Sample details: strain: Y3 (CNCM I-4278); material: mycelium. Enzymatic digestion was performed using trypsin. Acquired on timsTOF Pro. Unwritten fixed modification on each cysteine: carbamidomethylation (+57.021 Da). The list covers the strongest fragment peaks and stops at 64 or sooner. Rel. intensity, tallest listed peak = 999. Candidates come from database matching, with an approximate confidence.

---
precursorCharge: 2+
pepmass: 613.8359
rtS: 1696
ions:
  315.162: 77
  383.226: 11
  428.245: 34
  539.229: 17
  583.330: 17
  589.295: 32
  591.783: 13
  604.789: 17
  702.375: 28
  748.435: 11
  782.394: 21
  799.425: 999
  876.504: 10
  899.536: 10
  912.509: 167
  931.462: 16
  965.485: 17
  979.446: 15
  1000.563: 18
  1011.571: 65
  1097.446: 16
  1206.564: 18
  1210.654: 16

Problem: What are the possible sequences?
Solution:
- TNVIPIVEDAR (99%)

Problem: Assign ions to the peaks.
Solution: 799.43: y7, 912.51: y8, 315.16: b3, 1011.57: y9, 428.25: b4, 589.30: y5, 702.38: y6, 782.39: y7-NH3

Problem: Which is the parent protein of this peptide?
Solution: rRNA 2'-O-methyltransferase fibrillarin (PDIGIT_LOCUS9406, A0A9W4UHY1), residues 212 to 222.

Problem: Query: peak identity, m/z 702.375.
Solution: For m/z 702.375, the assignment is y6: the last 6 residues (IVEDAR), charge 1+.

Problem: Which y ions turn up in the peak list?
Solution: y5, y6, y7, y8 and y9.

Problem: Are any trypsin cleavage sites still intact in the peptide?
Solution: Zero.